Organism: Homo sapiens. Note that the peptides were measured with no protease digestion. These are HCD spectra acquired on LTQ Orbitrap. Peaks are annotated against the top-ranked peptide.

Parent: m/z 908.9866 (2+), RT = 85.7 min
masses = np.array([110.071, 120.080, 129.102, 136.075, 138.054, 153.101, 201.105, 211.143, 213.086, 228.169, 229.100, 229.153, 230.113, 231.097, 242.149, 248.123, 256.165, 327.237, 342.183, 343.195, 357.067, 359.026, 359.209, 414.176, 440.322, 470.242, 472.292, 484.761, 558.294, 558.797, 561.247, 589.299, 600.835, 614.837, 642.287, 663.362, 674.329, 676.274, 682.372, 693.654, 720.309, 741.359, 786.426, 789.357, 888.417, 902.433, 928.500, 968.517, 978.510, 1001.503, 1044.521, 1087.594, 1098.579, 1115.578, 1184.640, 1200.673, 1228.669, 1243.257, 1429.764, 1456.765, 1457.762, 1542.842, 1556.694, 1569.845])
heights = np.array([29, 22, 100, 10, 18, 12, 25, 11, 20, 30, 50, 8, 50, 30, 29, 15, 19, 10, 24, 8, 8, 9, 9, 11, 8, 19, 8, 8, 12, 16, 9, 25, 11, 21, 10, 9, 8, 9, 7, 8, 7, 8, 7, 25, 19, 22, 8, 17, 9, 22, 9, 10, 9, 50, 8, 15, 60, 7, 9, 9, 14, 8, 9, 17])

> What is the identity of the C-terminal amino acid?
Threonine, written T.

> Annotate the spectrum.
ion	m/z
imm H	110.071
imm F	120.080
int(PM-28)	201.105
b2-17	211.143
b2	228.169
int(PM)	229.100
y2-18	230.113
y2-17	231.097
int(LQ)	242.149
y2	248.123
b3	327.237
int(LPM)	342.183
y3-18	343.195
int(FEH)	414.176
b4	440.322
int(PMLQ)	470.242
b8^2+	484.761
b9^2+	558.294
b9^2+ isotope	558.797
int(FEHF)	561.247
y5	589.299
b10^2+	614.837
b11^2+	663.362
b8	968.517
a9	1087.594
b9	1115.578
a10	1200.673
b10	1228.669
b12	1456.765
b12 isotope	1457.762
b13	1569.845

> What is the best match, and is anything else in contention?
VKVLDFEHFLPMLQT
Match confidence: 95%

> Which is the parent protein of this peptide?
Myosin light polypeptide 6 (MYL6, P60660), residues 62 to 76.